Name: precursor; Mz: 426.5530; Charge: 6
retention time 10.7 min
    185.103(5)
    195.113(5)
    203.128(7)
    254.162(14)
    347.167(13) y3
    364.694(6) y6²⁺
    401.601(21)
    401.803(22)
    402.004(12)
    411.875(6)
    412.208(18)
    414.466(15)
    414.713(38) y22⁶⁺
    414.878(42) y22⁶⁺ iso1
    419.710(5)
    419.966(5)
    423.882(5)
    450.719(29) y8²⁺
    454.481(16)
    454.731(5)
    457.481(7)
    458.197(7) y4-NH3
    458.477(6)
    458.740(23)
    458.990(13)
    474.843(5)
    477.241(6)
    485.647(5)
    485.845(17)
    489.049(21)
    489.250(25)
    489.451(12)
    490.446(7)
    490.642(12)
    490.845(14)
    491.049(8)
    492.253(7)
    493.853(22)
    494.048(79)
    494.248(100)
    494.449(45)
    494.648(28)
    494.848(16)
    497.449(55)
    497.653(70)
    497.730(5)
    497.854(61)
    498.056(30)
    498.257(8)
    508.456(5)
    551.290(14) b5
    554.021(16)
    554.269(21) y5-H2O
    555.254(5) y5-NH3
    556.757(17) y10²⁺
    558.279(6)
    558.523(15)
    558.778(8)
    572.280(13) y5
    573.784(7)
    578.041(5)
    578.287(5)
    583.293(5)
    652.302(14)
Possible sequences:
* APRPEGDRPRGPRPDGDRPQGDR, 0.90
Elemental formula: C103H168N42O35 | Monoisotopic mass: 2553.2657 Da | Mass error: +3.4 ppm | Matched intensity: 18% | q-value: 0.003 | Residues the ladder does not order: P2-E5, G6-R13, P14-D15, G16-D17, P19-Q20, G21-R23

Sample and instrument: organism=Caulobacter vibrioides. Sample conditions: strain: NA1000 derivative; material: cells; extract: anti-FLAG co-immunoprecipitation after formaldehyde crosslinking. Proteolysis was carried out with trypsin. Instrument: Q Exactive Plus; fragmentation: HCD.